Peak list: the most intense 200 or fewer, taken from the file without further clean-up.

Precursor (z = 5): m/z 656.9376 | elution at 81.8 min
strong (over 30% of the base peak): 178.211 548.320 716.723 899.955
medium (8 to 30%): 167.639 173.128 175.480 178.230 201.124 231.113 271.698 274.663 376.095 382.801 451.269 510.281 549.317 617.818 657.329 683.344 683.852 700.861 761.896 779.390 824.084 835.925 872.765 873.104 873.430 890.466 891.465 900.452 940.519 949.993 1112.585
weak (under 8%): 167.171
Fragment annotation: 173.128 internal-VT-CO, 201.124 internal-VT, 274.663 y4 2+, 451.269 y3, 510.281 y8 2+, 548.320 y4, 617.818 y10 2+, 683.344 y11 2+, 779.390 b12-H2O 2+, 835.925 b13-H2O 2+, 891.465 y7, 899.955 b15-H2O 2+, 900.452 b15-H2O 2+ isotope, 949.993 b16-NH3 2+
Top candidate: EFVTHPK(+114.04)WAHLDIAGVMTNKDEVPYLR 60%; alternatively other 40%

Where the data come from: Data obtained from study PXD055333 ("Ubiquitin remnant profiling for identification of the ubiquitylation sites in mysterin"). The sample comes from Homo sapiens. Experimental condition: strain: HEK293T; material: cells; genotype: mysterin ATPase mutant (K2426A/K2775A) overexpression; extract: K-ε-GG ubiquitin remnant peptide enrichment. Proteins were cut into peptides with trypsin. Acquisition: HCD on Orbitrap Fusion Lumos.